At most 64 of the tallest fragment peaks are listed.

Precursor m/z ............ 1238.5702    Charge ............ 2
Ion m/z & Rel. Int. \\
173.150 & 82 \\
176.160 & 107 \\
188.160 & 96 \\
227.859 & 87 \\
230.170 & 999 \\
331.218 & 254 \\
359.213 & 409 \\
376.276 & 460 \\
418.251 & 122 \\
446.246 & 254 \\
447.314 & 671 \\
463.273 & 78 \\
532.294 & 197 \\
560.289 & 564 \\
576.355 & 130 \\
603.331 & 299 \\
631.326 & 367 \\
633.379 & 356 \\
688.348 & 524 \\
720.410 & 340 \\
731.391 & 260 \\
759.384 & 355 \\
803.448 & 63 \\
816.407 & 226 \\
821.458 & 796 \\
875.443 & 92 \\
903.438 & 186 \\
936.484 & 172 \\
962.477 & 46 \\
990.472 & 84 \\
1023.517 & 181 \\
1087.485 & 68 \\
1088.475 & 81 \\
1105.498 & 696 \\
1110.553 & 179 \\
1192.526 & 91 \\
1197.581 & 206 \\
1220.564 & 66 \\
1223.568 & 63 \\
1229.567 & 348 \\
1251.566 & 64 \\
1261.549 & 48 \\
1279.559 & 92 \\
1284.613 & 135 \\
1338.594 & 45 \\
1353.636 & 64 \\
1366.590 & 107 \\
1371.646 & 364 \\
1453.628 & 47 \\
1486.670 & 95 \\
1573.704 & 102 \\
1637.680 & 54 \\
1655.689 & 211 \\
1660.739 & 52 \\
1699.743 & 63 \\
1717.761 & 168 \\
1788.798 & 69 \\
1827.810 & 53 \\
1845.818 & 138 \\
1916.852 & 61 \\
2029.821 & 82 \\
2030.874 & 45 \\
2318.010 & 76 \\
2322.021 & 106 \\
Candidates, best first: {"[+229.1629]-ESNAGAGSSDSSSSSDTSGEAK[+229.1629]": "99%"}
PTMs: a TMT 6/10/11-plex tag on the N-terminus and a TMT 6/10/11-plex tag on K22; Formula: C90[13C]8H160N26[15N]2O46; Theoretical neutral mass: 2475.1251 Da; Error: +0.3 ppm; Explained intensity: 94%; Backbone bonds with an ion: 21 of 21; Source protein: Heat shock 70 kDa protein cognate 5 (Hsc70-5, P29845); Position in protein: 660-681; Stretches of unproven order: none
Assigned peaks: 230.17 whole tag; 331.22 a1; 359.21 b1; 376.28 y1; 418.25 a2; 446.25 b2; 447.31 y2; 532.29 a3; 560.29 b3; 576.36 y3; 603.33 a4; 631.33 b4; 633.38 y4; 688.35 b5; 720.41 y5; 731.39 a6; 759.38 b6; 803.45 y6-H2O; 816.41 b7; 821.46 y6; 875.44 a8; 903.44 b8; 936.48 y7; 962.48 a9; 990.47 b9; 1023.52 y8; 1087.49 b10-H2O; 1088.48 b10-NH3; 1105.50 b10; 1110.55 y9; 1192.53 b11; 1197.58 y10; 1229.57 prec-H2O++; 1251.57 a12; 1261.55 b12-H2O; 1279.56 b12; 1284.61 y11; 1338.59 a13; 1353.64 y12-H2O; 1366.59 b13; 1371.65 y12; 1453.63 b14; 1486.67 y13; 1573.70 y14; 1637.68 b16-H2O; 1655.69 b16; 1660.74 y15; 1699.74 y16-H2O; 1717.76 y16; 1788.80 y17; 1827.81 y18-H2O; 1845.82 y18; 1916.85 y19; 2029.82 b20

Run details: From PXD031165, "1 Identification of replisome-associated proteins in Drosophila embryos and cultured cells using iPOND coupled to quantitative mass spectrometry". Material from Drosophila melanogaster was analysed. Conditions of this sample: extract: iPOND streptavidin pull-down of EdU-labelled nascent chromatin; multiplexed conditions: EdU pulse and thymidine chase replicates. Proteolysis was carried out with trypsin. Peptide fragmentation: HCD.